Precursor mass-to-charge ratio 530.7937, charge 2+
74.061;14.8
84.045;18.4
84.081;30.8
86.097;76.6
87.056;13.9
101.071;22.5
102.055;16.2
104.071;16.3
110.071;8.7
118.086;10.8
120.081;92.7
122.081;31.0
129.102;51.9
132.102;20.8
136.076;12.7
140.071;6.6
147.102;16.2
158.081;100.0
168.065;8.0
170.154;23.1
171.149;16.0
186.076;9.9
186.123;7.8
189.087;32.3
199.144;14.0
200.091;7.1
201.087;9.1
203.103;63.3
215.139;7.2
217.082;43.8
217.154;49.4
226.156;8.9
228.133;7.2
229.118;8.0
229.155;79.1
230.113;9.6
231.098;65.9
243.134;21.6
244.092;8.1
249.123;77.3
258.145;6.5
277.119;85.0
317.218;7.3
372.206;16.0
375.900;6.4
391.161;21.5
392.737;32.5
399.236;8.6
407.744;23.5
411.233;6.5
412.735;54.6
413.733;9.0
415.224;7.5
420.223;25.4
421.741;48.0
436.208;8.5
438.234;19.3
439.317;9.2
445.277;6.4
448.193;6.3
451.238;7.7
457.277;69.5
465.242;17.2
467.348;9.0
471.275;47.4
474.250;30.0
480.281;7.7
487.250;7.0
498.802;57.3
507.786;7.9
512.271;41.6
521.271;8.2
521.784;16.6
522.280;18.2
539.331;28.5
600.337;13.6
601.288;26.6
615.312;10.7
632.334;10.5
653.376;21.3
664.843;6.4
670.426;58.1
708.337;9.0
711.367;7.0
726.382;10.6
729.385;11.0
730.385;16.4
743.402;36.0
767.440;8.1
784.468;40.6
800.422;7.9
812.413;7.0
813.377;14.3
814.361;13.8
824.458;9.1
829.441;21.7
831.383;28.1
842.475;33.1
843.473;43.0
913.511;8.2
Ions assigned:
- 120.081: Imm-F
- 277.119: b_2
- 249.123: a_2
- 86.097: Imm-L/I
- 670.426: y_6
- 784.468: y_7
- 392.737: y_7(2+)
- 84.081: Imm-K-17
- 539.331: int. PKQGK
- 101.071: Imm-Q
- 391.161: b_3
- 132.102: y_1
- 84.045: Imm-E-18
- 522.280: p-17(2+)
- 465.242: b_8(2+)
- 521.784: p-18(2+)
- 102.055: Imm-E
- 87.056: Imm-N
- 913.511: y_8
- 767.440: y_7-17
- 317.218: y_3
- 411.233: int. PKQG
- 445.277: y_4
Proposed sequence: FENPKQGKL [near certain, 99%]
PTMs: none
Elemental formula: C48H77N13O14
Calculated mass: 1059.5713 Da
Error: +1.5 ppm
Share of listed intensity explained: 30%
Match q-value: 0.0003
Source protein: Double-stranded RNA-specific adenosine deaminase (ADAR, P55265)
Taxon: Homo sapiens
Neutral mass: 1059.573 Da
Order not shown by the fragments: P4-K5, G7-K8

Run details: Organism of origin: Homo sapiens. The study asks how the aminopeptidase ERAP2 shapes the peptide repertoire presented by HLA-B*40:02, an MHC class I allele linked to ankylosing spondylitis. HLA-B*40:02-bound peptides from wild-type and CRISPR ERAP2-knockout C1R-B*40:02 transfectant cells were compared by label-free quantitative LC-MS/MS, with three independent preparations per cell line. Experimental condition: strain: HMy2.C1R transfected with HLA-B*40:02; material: B lymphoblastoid cells; extract: HLA class I-bound peptides (W6/32 immunoaffinity, acid elution). The workflow contained no protease digestion step. These are HCD spectra acquired on Q Exactive.